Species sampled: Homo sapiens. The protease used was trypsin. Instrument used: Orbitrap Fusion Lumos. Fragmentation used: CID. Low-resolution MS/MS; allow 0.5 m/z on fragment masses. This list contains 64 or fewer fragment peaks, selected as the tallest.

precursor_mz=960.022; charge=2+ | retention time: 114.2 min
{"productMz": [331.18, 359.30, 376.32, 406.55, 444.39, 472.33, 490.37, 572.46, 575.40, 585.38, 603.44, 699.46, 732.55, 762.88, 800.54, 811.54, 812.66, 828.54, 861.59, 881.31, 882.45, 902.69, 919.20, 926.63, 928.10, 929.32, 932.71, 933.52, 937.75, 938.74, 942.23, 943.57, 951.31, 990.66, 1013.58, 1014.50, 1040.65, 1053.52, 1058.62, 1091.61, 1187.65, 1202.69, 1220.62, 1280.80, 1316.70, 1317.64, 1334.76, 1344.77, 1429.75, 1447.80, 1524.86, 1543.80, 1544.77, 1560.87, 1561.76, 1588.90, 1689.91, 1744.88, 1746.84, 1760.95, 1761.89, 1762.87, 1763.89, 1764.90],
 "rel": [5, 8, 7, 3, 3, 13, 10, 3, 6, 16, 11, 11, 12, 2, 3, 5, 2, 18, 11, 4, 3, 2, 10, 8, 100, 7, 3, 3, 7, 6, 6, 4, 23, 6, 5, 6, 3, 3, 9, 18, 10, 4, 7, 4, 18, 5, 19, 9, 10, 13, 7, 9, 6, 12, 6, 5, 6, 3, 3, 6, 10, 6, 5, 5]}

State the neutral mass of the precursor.
Subtract 1.00728 from the m/z and multiply the result by 2: 1918.029 Da.

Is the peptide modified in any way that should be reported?
Yep: a TMT 6/10/11-plex tag on the N-terminus and a TMT 6/10/11-plex tag on K12.

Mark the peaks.
376.32 is y1, 490.37 is y2, 603.44 is y3, 732.55 is y4, 861.59 is y5, 990.66 is y6, 1091.61 is y7, 1220.62 is y8, 1334.76 is y9, 1447.80 is y10, 1560.87 is y11, 359.30 is b1, 472.33 is b2, 585.38 is b3, 699.46 is b4, 828.54 is b5, 1058.62 is b7, 1187.65 is b8, 1316.70 is b9, 1429.75 is b10, 1543.80 is b11, 1202.69 is y8-H2O, 811.54 is b5-NH3, 1040.65 is b7-H2O, 331.18 is a1, 444.39 is a2, 800.54 is a5, 951.31 is p-H2O(2+), 812.66 is b5-NH3 M+1, 1544.77 is b11 M+1, 1561.76 is y11 M+1

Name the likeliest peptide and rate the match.
[TMT6plex]-ELLNETEEEINK[TMT6plex]
Estimated probability: 99%

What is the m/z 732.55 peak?
What appears at m/z 732.55 is y4, namely the last 4 residues (EINK), charge 1+.